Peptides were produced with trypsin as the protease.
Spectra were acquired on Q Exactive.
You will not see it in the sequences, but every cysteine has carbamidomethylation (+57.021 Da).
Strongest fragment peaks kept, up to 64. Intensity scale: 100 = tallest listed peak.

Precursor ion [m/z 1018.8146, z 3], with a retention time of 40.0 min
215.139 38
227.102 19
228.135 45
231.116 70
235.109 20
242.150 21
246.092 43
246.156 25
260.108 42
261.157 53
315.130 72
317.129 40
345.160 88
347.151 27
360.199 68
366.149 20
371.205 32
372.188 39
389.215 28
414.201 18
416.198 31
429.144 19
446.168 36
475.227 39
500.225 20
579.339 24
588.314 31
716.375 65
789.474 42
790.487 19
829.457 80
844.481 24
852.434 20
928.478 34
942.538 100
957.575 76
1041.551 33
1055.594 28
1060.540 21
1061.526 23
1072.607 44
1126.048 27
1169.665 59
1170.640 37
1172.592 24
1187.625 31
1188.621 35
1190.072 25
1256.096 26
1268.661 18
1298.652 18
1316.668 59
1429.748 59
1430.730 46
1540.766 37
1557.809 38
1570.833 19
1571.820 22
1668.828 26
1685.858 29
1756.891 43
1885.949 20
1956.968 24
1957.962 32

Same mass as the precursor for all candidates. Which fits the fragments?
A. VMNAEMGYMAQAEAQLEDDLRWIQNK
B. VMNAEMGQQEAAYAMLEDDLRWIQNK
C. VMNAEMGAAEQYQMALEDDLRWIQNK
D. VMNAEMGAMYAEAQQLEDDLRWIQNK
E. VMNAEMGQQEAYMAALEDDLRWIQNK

D, which is VMNAEMGAMYAEAQQLEDDLRWIQNK.

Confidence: 99%
Peaks accounted for:
261.157,y2
389.215,y3
844.481,y6
957.575,y7
1072.607,y8
1187.625,y9
1316.668,y10
1429.748,y11
1557.809,y12
1685.858,y13
1756.891,y14
1885.949,y15
1956.968,y16
1060.540,y17++
1126.048,y18++
1190.072,y20++
231.116,b2
345.160,b3
416.198,b4
371.205,y3-H2O
372.188,y3-NH3
1298.652,y10-H2O
1540.766,y12-NH3
1668.828,y13-NH3
260.108,int(MGA)
315.130,int(NAE)
317.129,int(MNA)
366.149,int(AMY)
446.168,int(MNAE)
1188.621,y9 isotope
1957.962,y16 isotope